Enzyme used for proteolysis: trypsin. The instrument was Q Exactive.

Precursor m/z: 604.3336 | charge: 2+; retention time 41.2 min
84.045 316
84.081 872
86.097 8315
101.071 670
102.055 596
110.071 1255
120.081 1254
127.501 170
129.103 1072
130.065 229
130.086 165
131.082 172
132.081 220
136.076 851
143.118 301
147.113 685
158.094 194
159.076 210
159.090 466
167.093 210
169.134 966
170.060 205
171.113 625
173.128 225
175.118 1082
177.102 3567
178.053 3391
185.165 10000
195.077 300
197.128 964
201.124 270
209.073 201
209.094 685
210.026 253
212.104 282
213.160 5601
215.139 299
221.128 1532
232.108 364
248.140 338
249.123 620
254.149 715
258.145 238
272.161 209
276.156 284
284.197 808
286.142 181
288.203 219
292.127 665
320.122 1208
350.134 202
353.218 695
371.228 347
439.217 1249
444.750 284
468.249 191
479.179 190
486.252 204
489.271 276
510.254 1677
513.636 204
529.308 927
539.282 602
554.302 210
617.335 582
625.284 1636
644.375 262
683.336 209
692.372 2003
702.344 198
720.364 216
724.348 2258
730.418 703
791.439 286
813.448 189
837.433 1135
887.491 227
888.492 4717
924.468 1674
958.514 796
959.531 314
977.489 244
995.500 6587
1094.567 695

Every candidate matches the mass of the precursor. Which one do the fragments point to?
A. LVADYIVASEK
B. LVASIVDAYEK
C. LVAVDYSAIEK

Candidate B: LVASIVDAYEK. The number of matched b and y ions is 7 for A, 13 for B and 7 for C.

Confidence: 99%
Peak annotations:
84.05 imm(E-H2O)
84.08 imm(K-NH3)
86.10 imm(L/I)
102.06 imm(E)
129.10 y(1)-H2O
130.09 y(1)-NH3
131.08 internal-AS-CO
136.08 imm(Y)
143.12 internal-VA-CO
147.11 y(1)
159.08 internal-AS
171.11 internal-VA
173.13 internal-SI-CO
185.17 a(2)
201.12 internal-SI
213.16 b(2)
254.15 internal-ASI-H2O
258.15 y(2)-H2O
272.16 internal-ASI
276.16 y(2)
284.20 b(3)
350.13 internal-DAY
353.22 b(4)-H2O
371.23 b(4)
439.22 y(3)
479.18 internal-DAYE
510.25 y(4)
539.28 y(10)-NH3++
625.28 y(5)
724.35 y(6)
837.43 y(7)
924.47 y(8)
977.49 y(9)-H2O
995.50 y(9)
1094.57 y(10)